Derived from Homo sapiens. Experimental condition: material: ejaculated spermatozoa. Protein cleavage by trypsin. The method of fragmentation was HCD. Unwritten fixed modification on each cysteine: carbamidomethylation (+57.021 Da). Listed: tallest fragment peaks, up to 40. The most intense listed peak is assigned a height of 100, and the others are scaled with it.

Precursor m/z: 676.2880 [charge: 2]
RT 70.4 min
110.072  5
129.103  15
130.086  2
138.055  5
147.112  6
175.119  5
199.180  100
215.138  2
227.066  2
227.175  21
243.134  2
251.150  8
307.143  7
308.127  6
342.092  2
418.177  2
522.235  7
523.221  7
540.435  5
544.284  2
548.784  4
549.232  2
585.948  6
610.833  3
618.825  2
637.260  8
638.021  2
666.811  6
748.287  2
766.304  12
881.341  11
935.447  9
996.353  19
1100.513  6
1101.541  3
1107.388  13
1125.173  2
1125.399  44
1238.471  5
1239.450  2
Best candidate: LIEDDEN[+0.9840]SQCK - fairly high; LIEDDENSQ[+0.9840]CK - very low
Too few site-determining ions to place the modification firmly.
Mods: deamidation on N7
Protein: L-lactate dehydrogenase C chain (LDHC, P07864)
Residues: 12-22
Taxon: Homo sapiens
Order not shown by the fragments: S8-Q9
Peak labels for the leading candidate: 129.10 is y1-H2O, 130.09 is y1-NH3, 147.11 is y1, 199.18 is a2, 215.14 is int(IE-CO), 227.18 is b2, 243.13 is int(IE), 307.14 is y2, 418.18 is y3-NH3, 522.24 is y4, 637.26 is y5, 748.29 is y6-H2O, 766.30 is y6, 996.35 is y8, 1107.39 is y9-H2O, 1125.40 is y9, 1238.47 is y10